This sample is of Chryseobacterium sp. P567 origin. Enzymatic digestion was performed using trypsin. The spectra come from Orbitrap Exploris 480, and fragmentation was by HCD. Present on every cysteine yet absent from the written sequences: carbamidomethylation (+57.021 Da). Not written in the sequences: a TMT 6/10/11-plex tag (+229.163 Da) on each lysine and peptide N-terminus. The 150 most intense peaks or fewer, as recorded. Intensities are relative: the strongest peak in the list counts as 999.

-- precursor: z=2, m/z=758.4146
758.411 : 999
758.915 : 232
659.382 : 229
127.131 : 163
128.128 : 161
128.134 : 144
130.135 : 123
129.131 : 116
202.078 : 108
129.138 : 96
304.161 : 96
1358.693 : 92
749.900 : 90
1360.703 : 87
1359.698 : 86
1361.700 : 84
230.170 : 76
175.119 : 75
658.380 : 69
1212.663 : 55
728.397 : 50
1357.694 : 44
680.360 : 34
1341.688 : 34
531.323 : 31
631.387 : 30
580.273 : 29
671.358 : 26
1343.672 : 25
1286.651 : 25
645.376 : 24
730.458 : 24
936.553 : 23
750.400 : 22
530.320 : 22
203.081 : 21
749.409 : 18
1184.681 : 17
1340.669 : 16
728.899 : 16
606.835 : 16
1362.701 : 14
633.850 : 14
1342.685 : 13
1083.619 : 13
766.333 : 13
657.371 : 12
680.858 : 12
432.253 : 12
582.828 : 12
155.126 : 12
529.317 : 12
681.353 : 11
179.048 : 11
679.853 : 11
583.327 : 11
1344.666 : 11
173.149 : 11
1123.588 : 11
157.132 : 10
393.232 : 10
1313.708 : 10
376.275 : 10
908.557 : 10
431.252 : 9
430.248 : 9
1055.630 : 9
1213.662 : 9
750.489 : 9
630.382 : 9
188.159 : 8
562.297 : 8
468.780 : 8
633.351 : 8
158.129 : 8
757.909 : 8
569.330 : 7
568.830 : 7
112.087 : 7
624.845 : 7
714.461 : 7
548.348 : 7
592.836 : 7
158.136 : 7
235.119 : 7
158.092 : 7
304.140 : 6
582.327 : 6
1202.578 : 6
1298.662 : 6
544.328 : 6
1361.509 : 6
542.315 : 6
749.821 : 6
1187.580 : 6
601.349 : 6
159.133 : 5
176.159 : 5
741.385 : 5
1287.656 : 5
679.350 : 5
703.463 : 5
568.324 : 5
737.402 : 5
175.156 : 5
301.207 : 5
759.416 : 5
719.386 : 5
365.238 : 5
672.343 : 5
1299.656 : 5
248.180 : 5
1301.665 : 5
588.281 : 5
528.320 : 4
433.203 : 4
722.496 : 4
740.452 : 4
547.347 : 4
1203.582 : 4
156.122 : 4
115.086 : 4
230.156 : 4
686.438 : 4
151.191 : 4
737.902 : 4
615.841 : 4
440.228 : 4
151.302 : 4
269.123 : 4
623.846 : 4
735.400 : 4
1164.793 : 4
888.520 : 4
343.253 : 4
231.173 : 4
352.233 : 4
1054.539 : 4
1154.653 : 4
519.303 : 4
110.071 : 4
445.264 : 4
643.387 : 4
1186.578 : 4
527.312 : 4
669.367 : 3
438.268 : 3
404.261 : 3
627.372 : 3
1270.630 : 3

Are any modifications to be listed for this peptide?
No, there is none to report.

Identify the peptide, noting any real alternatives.
YKGEFEER
Probability correct: 95%
Close rivals: none in contention

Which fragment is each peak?
y_1 at 175.119 | y_2 at 304.161 | y_3 at 433.203 | y_4 at 580.273 | y_6 at 766.333 | y_7 at 1123.588 | y_7 2+ at 562.297 | b_1 at 393.232 | b_2 at 750.489 | b_4 at 936.553 | b_4 2+ at 468.780 | b_5 at 1083.619 | b_5 2+ at 542.315 | b_6 at 1212.663 | b_6 2+ at 606.835 | b_7 2+ at 671.358 | y_1-NH3 at 158.092 | a_1 at 365.238 | a_2 at 722.496 | a_4 at 908.557 | a_5 at 1055.630 | prec-H2O 2+ at 749.409 | prec-NH3 2+ at 749.900 | prec 2+ at 758.411 | int. KGE at 544.328 | Imm-R-NH3 at 112.087 | tag ion at 230.170 | tag reporter at 127.131 | tag reporter at 128.128 | tag reporter at 128.134 | tag reporter at 129.131 | tag reporter at 129.138 | tag reporter at 130.135 | tag ion isotope at 231.173 | prec-NH3 2+ isotope at 750.400 | prec 2+ isotope at 758.915 | prec 2+ 2nd isotope at 759.416 | b_6 isotope at 1213.662

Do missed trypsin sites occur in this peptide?
Missed after K2; count 1.

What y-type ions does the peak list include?
y1, y2, y3, y4, y6 and y7.